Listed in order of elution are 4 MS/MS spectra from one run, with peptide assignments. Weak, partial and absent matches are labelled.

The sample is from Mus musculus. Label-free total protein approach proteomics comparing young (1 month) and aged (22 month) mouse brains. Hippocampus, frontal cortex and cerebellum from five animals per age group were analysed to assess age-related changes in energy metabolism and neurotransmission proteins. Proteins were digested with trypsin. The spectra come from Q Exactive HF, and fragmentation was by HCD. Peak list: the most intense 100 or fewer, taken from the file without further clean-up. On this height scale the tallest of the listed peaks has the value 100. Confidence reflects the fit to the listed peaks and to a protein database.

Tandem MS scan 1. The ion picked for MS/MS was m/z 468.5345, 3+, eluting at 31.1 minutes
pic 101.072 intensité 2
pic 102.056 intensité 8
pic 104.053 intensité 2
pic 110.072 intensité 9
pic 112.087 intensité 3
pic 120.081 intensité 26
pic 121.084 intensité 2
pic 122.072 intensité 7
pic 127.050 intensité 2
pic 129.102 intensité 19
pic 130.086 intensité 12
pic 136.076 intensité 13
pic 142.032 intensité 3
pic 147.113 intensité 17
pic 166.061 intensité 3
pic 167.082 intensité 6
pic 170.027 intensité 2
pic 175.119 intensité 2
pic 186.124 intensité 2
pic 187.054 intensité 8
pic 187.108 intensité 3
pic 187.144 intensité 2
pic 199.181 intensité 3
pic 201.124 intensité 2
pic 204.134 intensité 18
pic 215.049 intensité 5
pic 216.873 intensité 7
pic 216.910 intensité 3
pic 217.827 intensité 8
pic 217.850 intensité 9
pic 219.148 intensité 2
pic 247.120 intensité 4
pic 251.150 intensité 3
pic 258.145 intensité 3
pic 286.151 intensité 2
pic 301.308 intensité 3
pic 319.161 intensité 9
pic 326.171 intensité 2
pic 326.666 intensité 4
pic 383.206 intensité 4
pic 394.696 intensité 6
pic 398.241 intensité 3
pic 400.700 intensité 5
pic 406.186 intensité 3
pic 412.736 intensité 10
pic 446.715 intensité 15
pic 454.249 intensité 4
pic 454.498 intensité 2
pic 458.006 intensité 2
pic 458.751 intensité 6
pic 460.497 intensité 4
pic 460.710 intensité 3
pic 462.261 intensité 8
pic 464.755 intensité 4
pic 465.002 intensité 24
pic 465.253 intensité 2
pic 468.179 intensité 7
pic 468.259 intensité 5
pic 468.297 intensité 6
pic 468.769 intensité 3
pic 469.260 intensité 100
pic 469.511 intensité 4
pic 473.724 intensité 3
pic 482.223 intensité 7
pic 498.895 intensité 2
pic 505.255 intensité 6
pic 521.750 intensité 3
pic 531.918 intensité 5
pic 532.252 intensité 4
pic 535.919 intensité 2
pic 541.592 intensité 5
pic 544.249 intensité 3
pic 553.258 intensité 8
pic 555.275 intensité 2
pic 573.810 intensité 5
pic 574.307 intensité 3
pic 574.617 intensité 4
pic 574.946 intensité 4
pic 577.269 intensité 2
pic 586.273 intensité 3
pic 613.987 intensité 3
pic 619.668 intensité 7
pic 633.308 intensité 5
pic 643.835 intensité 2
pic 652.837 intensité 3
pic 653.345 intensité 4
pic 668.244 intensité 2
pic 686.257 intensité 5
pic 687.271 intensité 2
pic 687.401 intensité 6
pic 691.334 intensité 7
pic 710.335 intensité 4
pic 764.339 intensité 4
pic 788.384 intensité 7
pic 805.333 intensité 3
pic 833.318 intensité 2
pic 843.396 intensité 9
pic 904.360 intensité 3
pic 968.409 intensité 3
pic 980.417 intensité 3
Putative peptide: ECEERGFAYDGK, probability 99%
Modified residues: none | Monoisotopic mass: 1402.5823 Da | Source protein: Neurolysin, mitochondrial (Nln, Q91YP2) | Residues: 344-355 | Organism: Mus musculus
Peak annotations: 147.113 [y1], 204.134 [y2], 319.161 [y3], 482.223 [y4], 553.258 [y5], 521.750 [y9^2], 586.273 [y10^2], 129.102 [y1-18], 130.086 [y1-17], 186.124 [y2-18], 187.108 [y2-17], 577.269 [y10-18^2], 215.049 [b2-18], 686.257 [b6-18], 833.318 [b7-18], 904.360 [b8-18], 102.056 [a1], 112.087 [immonium R-17], 120.081 [immonium F], 136.076 [immonium Y], 121.084 [immonium F+i]

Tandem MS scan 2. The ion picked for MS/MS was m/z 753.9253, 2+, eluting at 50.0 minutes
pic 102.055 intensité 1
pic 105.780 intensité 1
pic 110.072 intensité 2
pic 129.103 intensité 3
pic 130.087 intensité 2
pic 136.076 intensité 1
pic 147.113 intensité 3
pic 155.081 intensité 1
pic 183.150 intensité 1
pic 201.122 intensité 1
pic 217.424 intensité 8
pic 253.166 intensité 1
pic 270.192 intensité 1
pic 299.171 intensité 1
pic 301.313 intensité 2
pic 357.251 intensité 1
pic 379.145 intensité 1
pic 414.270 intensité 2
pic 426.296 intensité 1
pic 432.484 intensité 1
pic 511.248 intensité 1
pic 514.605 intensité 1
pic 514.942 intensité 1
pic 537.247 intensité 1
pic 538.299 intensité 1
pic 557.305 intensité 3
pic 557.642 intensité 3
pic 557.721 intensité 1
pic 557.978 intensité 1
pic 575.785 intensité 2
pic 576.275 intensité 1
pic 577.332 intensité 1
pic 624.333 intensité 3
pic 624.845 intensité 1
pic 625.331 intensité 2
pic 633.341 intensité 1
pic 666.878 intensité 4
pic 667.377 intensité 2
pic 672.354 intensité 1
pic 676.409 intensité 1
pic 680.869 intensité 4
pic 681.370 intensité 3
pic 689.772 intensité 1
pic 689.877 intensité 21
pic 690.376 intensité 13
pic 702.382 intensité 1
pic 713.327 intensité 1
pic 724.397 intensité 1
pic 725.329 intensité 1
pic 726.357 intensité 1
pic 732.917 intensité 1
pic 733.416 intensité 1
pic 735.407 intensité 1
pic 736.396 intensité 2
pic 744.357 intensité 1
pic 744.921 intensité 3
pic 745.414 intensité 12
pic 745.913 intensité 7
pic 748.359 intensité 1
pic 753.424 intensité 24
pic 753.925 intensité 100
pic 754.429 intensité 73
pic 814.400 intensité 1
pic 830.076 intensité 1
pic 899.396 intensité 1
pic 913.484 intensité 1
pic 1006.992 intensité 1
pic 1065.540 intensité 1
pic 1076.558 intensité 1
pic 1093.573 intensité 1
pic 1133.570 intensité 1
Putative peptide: LRREFEVYGPIK, probability 99%
Modified residues: none | Monoisotopic mass: 1505.8354 Da | Source protein: U1 small nuclear ribonucleoprotein 70 kDa (Snrnp70, Q62376) | Residues: 119-130 | Organism: Mus musculus
Peak annotations: 147.113 [y1], 357.251 [y3], 414.270 [y4], 577.332 [y5], 676.409 [y6], 270.192 [b2], 426.296 [b3], 1093.573 [b8], 624.333 [b10^2], 680.869 [b11^2], 129.103 [y1-18], 130.087 [y1-17], 253.166 [b2-17], 538.299 [b4-17], 913.484 [b7-17], 1076.558 [b8-17], 1133.570 [b9-17], 672.354 [b11-17^2], 744.921 [prec-18^2], 745.414 [prec-17^2], 753.925 [prec^2], 102.055 [immonium E], 136.076 [immonium Y], 681.370 [b11^2+i], 745.913 [prec-17^2+i], 754.429 [prec^2+i]

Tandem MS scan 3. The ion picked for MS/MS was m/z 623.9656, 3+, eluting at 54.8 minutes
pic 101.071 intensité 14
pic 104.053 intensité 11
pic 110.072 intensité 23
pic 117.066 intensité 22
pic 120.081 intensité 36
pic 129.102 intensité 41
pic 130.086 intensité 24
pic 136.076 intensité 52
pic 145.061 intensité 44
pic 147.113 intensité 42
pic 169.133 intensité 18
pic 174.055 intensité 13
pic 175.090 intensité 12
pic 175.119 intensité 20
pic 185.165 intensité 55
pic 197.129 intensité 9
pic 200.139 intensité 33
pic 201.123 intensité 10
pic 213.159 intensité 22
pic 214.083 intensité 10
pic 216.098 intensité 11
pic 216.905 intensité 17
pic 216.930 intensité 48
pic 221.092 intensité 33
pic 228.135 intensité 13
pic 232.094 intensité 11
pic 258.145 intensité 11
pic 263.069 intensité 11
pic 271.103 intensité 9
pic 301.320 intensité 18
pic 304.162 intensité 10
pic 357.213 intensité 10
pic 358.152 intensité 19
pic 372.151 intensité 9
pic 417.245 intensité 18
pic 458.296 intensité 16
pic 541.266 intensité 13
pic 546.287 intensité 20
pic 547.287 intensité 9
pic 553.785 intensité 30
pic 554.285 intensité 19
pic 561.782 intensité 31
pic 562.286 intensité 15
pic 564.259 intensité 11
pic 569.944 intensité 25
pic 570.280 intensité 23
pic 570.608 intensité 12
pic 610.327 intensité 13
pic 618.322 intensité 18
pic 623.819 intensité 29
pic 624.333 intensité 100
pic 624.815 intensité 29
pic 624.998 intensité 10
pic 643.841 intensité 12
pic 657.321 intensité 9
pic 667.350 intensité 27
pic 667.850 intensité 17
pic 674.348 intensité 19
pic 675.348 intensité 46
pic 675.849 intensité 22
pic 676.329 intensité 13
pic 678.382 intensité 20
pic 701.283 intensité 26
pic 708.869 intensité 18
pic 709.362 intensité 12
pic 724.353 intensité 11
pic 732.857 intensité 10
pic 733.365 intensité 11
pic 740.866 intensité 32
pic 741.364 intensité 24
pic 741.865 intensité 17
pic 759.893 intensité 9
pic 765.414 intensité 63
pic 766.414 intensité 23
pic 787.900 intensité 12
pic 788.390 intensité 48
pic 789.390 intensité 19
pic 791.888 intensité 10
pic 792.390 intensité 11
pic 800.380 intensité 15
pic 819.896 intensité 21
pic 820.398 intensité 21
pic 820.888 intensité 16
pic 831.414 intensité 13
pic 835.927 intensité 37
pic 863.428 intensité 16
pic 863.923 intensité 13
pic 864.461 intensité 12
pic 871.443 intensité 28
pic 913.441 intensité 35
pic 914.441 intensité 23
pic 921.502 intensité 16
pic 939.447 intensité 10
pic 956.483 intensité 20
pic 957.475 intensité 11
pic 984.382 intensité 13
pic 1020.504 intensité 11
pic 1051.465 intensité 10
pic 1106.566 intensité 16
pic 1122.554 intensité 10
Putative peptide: SGSGTM[Oxidation]NLGGSLTRQMEK, probability 65%; or SGSGTMNLGGSLTRQM[Oxidation]EK, probability 30%
The site of the modification is ambiguous.
Source protein: F-actin-capping protein subunit beta (Capzb, P47757) | Residues: 182-199 | Organism: Mus musculus
Peak annotations for the leading candidate: 147.113 [y1], 792.390 [y6], 1106.566 [y10], 553.785 [y10^2], 610.327 [y11^2], 667.350 [y12^2], 740.866 [y13^2], 819.896 [y15^2], 863.428 [y16^2], 145.061 [b2], 232.094 [b3], 129.102 [y1-18], 130.086 [y1-17], 258.145 [y2-18], 708.869 [y13-64^2], 787.900 [y15-64^2], 831.414 [y16-64^2], 214.083 [b3-18], 271.103 [b4-18], 372.151 [b5-18], 117.066 [a2], 228.135 [internal LGG], 101.071 [immonium Q], 104.053 [immonium M], 554.285 [y10^2+i], 667.850 [y12^2+i], 741.364 [y13^2+i], 741.865 [y13^2+2i], 820.398 [y15^2+i], 863.923 [y16^2+i]
Probably co-isolated: IVYGHLDDPANQEIER [z=3] - 175.119 [y1], 213.159 [b2], 304.162 [y2], 417.245 [y3], 546.287 [y4], 674.348 [y5], 788.390 [y6], 913.441 [b8], 956.483 [y8]

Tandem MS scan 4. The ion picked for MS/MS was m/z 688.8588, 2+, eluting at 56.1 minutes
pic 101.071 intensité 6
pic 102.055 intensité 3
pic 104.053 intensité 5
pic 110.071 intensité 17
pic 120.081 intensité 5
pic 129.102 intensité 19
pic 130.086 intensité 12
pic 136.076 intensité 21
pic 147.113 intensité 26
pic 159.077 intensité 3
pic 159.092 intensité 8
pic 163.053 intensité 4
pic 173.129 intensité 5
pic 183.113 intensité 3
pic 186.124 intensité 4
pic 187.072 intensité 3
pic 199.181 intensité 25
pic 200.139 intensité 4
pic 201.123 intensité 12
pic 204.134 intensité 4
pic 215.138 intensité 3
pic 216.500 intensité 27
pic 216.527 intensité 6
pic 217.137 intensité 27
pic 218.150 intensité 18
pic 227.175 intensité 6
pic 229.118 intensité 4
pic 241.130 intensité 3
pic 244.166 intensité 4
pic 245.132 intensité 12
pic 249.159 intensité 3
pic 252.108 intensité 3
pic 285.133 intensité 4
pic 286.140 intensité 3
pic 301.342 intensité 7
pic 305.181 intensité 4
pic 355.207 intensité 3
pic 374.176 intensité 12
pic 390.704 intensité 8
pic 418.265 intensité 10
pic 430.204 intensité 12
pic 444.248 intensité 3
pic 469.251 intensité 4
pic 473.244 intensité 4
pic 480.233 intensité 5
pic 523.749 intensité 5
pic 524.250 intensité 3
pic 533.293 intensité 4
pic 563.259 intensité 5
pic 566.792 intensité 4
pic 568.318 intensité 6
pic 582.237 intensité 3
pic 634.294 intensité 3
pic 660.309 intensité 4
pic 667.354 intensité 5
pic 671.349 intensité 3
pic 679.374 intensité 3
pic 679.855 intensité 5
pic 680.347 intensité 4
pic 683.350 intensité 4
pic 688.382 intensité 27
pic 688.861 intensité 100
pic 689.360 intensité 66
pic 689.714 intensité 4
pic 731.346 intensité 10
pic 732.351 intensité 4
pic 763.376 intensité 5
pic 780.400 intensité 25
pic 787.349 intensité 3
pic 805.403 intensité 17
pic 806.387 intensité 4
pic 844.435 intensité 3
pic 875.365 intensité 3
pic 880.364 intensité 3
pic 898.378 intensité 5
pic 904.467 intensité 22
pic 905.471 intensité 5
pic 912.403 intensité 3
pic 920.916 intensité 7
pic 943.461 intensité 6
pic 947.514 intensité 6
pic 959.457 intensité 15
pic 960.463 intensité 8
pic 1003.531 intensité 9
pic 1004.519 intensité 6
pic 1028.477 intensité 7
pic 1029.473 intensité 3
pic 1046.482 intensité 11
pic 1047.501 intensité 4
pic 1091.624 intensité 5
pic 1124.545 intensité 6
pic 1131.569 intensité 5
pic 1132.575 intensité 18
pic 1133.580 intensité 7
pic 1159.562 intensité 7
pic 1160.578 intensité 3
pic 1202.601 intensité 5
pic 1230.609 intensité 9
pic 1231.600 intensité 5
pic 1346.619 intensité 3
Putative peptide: TRGDGPFIDSLAK, probability 99%
Modified residues: none | Monoisotopic mass: 1375.7096 Da | Source protein: Arpin (Arpin, Q9D0A3) | Residues: 162-174 | Organism: Mus musculus
Peak annotations: 147.113 [y1], 218.150 [y2], 418.265 [y4], 533.293 [y5], 947.514 [y9], 430.204 [b4], 731.346 [b7], 844.435 [b8], 959.457 [b9], 480.233 [b9^2], 1046.482 [b10], 523.749 [b10^2], 1230.609 [b12], 129.102 [y1-18], 130.086 [y1-17], 200.139 [y2-18], 201.123 [y2-17], 241.130 [b2-17], 1028.477 [b10-18], 679.855 [prec-18^2], 680.347 [prec-17^2], 688.861 [prec^2], 120.081 [immonium F], 524.250 [b10^2+i], 689.360 [prec^2+i], 732.351 [b7+i], 960.463 [b9+i], 1029.473 [b10-18+i]